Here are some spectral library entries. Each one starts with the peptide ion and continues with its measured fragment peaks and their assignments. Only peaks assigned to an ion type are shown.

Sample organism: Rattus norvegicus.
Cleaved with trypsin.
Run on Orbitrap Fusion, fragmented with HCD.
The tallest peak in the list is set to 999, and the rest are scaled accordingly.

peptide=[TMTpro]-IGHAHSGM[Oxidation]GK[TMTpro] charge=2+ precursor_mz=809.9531
1201.606 = 94 y9+
1137.608 = 168 y9-CH4SO+
943.527 = 117 y7-CH4SO+
907.506 = 63 b6+
872.492 = 240 y6-CH4SO+
820.476 = 173 b5+
799.430 = 64 y5+
792.480 = 55 a5+
777.954 = 999 precursor-CH4SO++
735.432 = 220 y5-CH4SO+
683.416 = 223 b4+
648.401 = 148 y4-CH4SO+
612.379 = 374 b3+
591.378 = 74 y3-CH4SO+
584.384 = 228 a3+
508.341 = 134 y2+
475.320 = 149 b2+
451.320 = 158 y1+
418.299 = 298 b1+
390.304 = 150 a1+
305.215 = 291 cleaved tag
Match probability: 99%

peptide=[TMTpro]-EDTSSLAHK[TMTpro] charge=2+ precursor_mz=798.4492
1162.641 = 193 y8+
1145.577 = 292 b8+
1117.585 = 86 a8+
1047.613 = 300 y7+
1008.517 = 676 b7+
946.564 = 69 y6+
937.480 = 478 b6+
919.471 = 188 b6-H2O+
909.488 = 118 a6+
859.533 = 125 y5+
824.396 = 305 b5+
806.386 = 111 b5-H2O+
789.443 = 238 precursor-H2O++
772.501 = 162 y4+
737.364 = 161 b4+
709.370 = 74 a4+
659.417 = 578 y3+
650.332 = 141 b3+
588.380 = 999 y2+
549.285 = 537 b2+
451.320 = 984 y1+
434.258 = 312 b1+
406.263 = 485 a1+
305.215 = 464 cleaved tag
Match probability: 99%

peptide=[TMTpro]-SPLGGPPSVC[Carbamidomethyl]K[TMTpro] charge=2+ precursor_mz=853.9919
1315.737 = 254 y10+
1256.656 = 35 b10+
1218.684 = 40 y9+
1105.600 = 267 y8+
1096.631 = 51 b9+
1078.619 = 35 b9-H2O+
1048.579 = 149 y7+
997.564 = 65 b8+
991.557 = 533 y6+
969.571 = 34 a8+
894.504 = 189 y5+
813.480 = 38 b6+
797.451 = 63 y4+
716.426 = 349 b5+
710.419 = 135 y3+
659.405 = 152 b4+
658.372 = 128 y10++
611.351 = 357 y2+
602.383 = 260 b3+
574.389 = 114 a3+
541.244 = 31 PPSVC[Carbamidomethyl] internal
496.282 = 199 y6++
451.320 = 279 y1+
392.246 = 999 b1+
381.213 = 34 PPSV internal
364.251 = 191 a1+
325.187 = 35 PLGG internal
305.214 = 303 cleaved tag
Match probability: 99%

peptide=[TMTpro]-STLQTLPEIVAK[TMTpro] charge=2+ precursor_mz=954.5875
1287.752 = 51 b9+
1175.741 = 96 y8+ M+1
1174.738 = 69 y8+
1174.664 = 79 b8+
1074.692 = 118 y7+ M+1
1073.689 = 108 y7+
961.608 = 893 y6+ M+1
960.605 = 876 y6+
948.569 = 568 b6+
946.083 = 74 precursor-NH3++
930.559 = 319 b6-H2O+
920.574 = 141 a6+
863.553 = 47 y5+
835.485 = 686 b5+
817.474 = 335 b5-H2O+
807.490 = 105 a5+
734.510 = 193 y4+
734.437 = 665 b4+
706.443 = 99 a4+
621.426 = 459 y3+
606.379 = 544 b3+
588.368 = 79 b3-H2O+
578.384 = 203 a3+
522.357 = 929 y2+
510.292 = 49 PEIVA internal
493.294 = 487 b2+
475.284 = 120 b2-H2O+
465.299 = 94 a2+
451.320 = 999 y1+
439.255 = 87 PEIV internal
392.247 = 494 b1+
364.252 = 90 a1+
343.198 = 52 TLQ internal
340.187 = 216 LPE internal
305.215 = 408 cleaved tag
227.103 = 265 PE internal
Match probability: 99%

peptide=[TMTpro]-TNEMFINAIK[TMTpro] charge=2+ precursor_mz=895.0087
1225.623 = 59 b8+
1154.584 = 108 b7+
1040.540 = 141 b6+
1009.637 = 65 y6+
927.456 = 228 b5+
899.457 = 72 a5+
780.388 = 273 b4+
749.484 = 131 y4+
649.348 = 352 b3+
635.441 = 136 y3+
621.353 = 87 a3+
564.404 = 260 y2+
520.306 = 107 b2+
451.320 = 999 y1+
406.262 = 158 b1+
378.268 = 101 a1+
305.215 = 456 cleaved tag
120.081 = 93 imm(F)
Match probability: 99%

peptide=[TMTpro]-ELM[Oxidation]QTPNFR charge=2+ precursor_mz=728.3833
958.510 = 81 y8-CH4SO+
923.483 = 18 b5+
859.484 = 51 b5-CH4SO+
845.426 = 31 y7-CH4SO+
762.389 = 39 y6+
758.437 = 35 b4-CH4SO+
745.363 = 18 y6-NH3+
696.384 = 999 precursor-CH4SO++
634.331 = 29 y5+
630.378 = 38 b3-CH4SO+
617.304 = 51 y5-NH3+
547.341 = 60 b2+
533.283 = 120 y4+
519.346 = 41 a2+
516.257 = 77 y4-NH3+
434.257 = 123 b1+
419.204 = 24 y3-NH3+
406.262 = 73 a1+
322.188 = 20 y2+
305.215 = 82 cleaved tag
305.161 = 24 y2-NH3+
175.119 = 100 y1+
158.092 = 20 y1-NH3+
Match probability: 99%